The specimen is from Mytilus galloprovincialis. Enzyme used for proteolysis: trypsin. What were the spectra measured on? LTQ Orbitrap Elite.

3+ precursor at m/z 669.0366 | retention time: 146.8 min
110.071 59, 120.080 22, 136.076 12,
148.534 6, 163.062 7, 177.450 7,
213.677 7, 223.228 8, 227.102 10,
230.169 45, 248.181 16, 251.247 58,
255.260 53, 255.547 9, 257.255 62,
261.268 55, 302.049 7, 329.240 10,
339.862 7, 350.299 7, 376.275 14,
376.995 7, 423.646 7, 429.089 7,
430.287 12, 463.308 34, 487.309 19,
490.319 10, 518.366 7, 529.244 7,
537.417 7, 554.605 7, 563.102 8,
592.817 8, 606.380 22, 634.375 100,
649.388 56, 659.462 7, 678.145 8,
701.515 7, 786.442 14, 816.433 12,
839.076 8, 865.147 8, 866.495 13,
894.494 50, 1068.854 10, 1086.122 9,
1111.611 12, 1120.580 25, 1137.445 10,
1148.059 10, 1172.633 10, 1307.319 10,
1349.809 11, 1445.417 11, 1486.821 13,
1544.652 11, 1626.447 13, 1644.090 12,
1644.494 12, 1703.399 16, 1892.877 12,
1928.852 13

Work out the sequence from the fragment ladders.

With m/z 669.0366 and charge 3+, the precursor has a neutral mass of 2004.088 Da.

From a start of water plus a proton (19.018), the y ions read from the C-terminal end:
y1 376.275: +357.257 = K(+229.16)
y2 463.308: +87.033 = S
y3 649.388: +186.080 = W
y4 786.442: +137.054 = H
y 1111.611: +325.169 = a gap (residues unknown)
Delta (MH+ - last y): 893.48 = a gap (residues unknown)

b series, reading in from the N-terminus, initial value a proton (1.007):
b1 329.240: +328.233 = V with the terminal +229.16
b2 430.287: +101.047 = T
b3 487.309: +57.022 = G
b4 634.375: +147.066 = F
b6 894.494: +260.119 = a gap, perhaps L/I + M(+15.99), or P + Y
b8 1120.580: +226.086 = a gap, perhaps E + P

Across the two ladders, b 1120.580 to the complement of y 786.442: 99.08 = V

Sequence with mass gaps: (tmt)-VTGF<260.119><226.086>VHWSK(tmt).

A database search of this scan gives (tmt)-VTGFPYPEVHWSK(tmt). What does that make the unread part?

PY accounts for the 260.119 gap (calc. 260.116).
PE accounts for the 226.086 gap (calc. 226.095).
The whole peptide comes to 2004.087 Da, against 2004.088 measured.

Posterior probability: 99%
Assigned peaks:
y1: 376.275
y2: 463.308
y3: 649.388
y4: 786.442
y7: 1111.611
b1: 329.240
b2: 430.287
b3: 487.309
b4: 634.375
b6: 894.494
b8: 1120.580
a4: 606.380
a6: 866.495
immonium H: 110.071
immonium F: 120.080
immonium Y: 136.076
cleaved tag: 230.169